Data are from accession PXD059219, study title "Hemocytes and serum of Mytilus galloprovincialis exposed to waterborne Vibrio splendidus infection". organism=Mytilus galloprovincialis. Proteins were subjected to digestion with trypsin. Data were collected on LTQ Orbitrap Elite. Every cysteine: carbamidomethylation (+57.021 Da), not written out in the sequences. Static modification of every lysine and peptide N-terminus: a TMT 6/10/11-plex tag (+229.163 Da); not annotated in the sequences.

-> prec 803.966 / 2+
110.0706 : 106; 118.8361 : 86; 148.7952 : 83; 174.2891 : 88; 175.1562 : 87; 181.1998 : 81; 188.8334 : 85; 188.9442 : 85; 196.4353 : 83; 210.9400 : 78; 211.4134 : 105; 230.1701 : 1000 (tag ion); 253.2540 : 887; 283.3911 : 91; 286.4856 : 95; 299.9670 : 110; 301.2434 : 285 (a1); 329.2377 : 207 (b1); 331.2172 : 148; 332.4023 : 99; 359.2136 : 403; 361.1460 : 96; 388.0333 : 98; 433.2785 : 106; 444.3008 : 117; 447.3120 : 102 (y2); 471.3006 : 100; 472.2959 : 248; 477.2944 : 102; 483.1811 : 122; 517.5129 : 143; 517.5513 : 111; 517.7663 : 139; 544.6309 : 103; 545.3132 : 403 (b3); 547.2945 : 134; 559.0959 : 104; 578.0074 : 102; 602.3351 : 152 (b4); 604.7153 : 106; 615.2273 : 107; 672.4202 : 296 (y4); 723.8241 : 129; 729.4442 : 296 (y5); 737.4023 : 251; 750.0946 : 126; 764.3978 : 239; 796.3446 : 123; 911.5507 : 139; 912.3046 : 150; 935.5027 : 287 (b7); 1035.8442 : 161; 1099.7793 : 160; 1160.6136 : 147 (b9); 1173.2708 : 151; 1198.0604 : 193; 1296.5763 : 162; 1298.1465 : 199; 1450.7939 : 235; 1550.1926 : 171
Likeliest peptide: VTDGYLGPQAK
ID confidence: secure, 99%
Also possible: none in contention
Modified residues: only the fixed ones
Molecular formula: C67[13C]8H121N15[15N]2O21
Source protein: Electron transfer flavoprotein-ubiquinone oxidoreductase (MGAL_10B050110, A0A8B6G5N5)
Organism: Mytilus galloprovincialis
Measured neutral mass: 1605.917 Da
Residues whose order the peaks leave open: T2-D3, Y5-L6, P8-Q9, A10-K11